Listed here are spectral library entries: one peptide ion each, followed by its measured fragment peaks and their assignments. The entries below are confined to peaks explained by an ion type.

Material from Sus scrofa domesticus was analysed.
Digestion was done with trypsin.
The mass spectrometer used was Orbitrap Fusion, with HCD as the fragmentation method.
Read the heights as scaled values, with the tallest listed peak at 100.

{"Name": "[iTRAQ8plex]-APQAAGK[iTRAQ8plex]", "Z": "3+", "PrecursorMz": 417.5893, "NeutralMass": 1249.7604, "mz": [226.160, 297.156, 348.250, 376.245, 451.313, 473.299, 490.327, 508.335, 573.362, 579.372, 601.357, 650.409, 672.393, 761.442], "intensity": [1, 3, 7, 100, 13, 3, 4, 19, 3, 7, 11, 4, 2, 2], "ann": ["y1(2+)", "internal-PQA", "a1", "b1", "y1", "b2", "y2-H2O", "y2", "a3", "y3", "b3", "y4", "b4", "y5-NH3"]}
Est. probability: 98%

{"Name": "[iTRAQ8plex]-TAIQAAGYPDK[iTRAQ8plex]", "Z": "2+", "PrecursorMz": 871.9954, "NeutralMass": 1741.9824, "mz": [136.076, 213.087, 313.187, 406.255, 449.297, 451.313, 459.282, 477.293, 562.382, 566.338, 572.368, 590.377, 645.386, 663.394, 690.441, 718.436, 761.482, 771.456, 789.473, 826.456, 832.515, 860.510, 863.474, 883.478, 917.532, 954.515, 1025.553, 1052.599, 1062.572, 1080.596, 1135.589, 1136.577, 1153.615, 1266.688, 1292.677, 1337.714], "intensity": [13, 6, 5, 50, 16, 99, 27, 95, 25, 5, 6, 67, 4, 100, 7, 59, 8, 4, 41, 12, 4, 31, 5, 24, 46, 17, 15, 24, 4, 29, 4, 9, 8, 5, 8, 7], "ann": ["immonium Y", "internal-PD", "internal-AIQ", "b1", "a2", "y1", "b2-H2O", "b2", "a3", "y2", "b3-H2O", "b3", "y3-H2O", "y3", "a4", "b4", "a5", "b5-H2O", "b5", "y4", "a6", "b6", "precursor-NH3(2+)", "y5", "b7", "y6", "y7", "a8", "b8-H2O", "b8", "y8-H2O", "y8-NH3", "y8", "y9", "b10", "y10"]}
Est. probability: 99%

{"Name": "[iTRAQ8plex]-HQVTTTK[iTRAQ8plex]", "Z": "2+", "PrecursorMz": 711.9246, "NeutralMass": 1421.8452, "mz": [110.071, 305.209, 414.275, 442.266, 451.315, 542.336, 552.362, 570.324, 641.396, 653.421, 669.398, 754.465, 853.527, 981.585], "intensity": [11, 29, 47, 100, 33, 12, 30, 66, 11, 13, 33, 30, 23, 15], "ann": ["immonium H", "whole tag", "a1", "b1", "y1", "a2", "y2", "b2", "a3", "y3", "b3", "y4", "y5", "y6"]}
Est. probability: 99%

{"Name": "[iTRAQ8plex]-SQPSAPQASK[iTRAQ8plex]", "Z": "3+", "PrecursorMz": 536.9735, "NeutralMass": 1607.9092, "mz": [157.097, 167.082, 169.098, 185.092, 198.124, 200.103, 226.119, 256.128, 269.676, 305.208, 360.219, 364.246, 392.240, 409.241, 417.750, 451.313, 492.304, 502.288, 520.298, 591.374, 609.383, 617.350, 676.389, 686.373, 704.383, 719.427, 720.416, 737.439, 747.426, 757.410, 775.420, 834.494], "intensity": [8, 24, 2, 4, 18, 3, 61, 3, 6, 16, 15, 2, 38, 12, 24, 35, 14, 30, 100, 4, 68, 3, 8, 31, 30, 4, 20, 13, 29, 15, 41, 24], "ann": ["internal-PS-CO", "internal-PS-H2O", "internal-AP", "internal-PS", "internal-QP-CO", "internal-QA", "internal-QP", "internal-PSA", "y2(2+)", "whole tag", "y4-H2O(2+)", "a1", "b1", "y5-NH3(2+)", "y5(2+)", "y1", "a2", "b2-H2O", "b2", "y3-H2O", "y3", "b3", "a4", "b4-H2O", "b4", "y4-H2O", "y4-NH3", "y4", "a5", "b5-H2O", "b5", "y5"]}
Est. probability: 99%